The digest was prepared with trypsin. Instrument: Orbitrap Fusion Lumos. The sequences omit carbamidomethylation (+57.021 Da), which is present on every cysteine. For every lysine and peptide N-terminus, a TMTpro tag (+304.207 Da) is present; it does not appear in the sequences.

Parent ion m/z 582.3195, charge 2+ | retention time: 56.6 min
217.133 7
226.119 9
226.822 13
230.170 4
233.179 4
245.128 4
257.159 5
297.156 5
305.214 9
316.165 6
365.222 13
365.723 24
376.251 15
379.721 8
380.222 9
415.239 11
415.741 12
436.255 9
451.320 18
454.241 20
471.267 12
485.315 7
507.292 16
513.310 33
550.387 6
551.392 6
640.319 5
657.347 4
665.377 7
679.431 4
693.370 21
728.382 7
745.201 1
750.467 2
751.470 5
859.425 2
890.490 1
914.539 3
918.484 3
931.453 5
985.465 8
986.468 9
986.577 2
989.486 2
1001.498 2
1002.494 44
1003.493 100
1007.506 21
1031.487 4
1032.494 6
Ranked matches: {"MAWPQAR": "near certain, 99%"}
Modifications: only the fixed ones
Molecular formula: C46[13C]7H83N13[15N]2O12S
Monoisotopic mass: 1162.6242 Da
Error: +0.2 ppm
Matched intensity: 20%
Cleavages seen: 4 of 6
Measured neutral mass: 1162.624 Da
Order not shown by the fragments: P4-Q5, A6-R7
Peaks accounted for:
  693.370 b3
  454.241 y4-NH3
  507.292 b2
  471.267 y4
  436.255 b1
  305.214 whole tag
  728.382 y6
  665.377 a3
  640.319 y5-NH3
  657.347 y5
  918.484 b5
  890.490 a5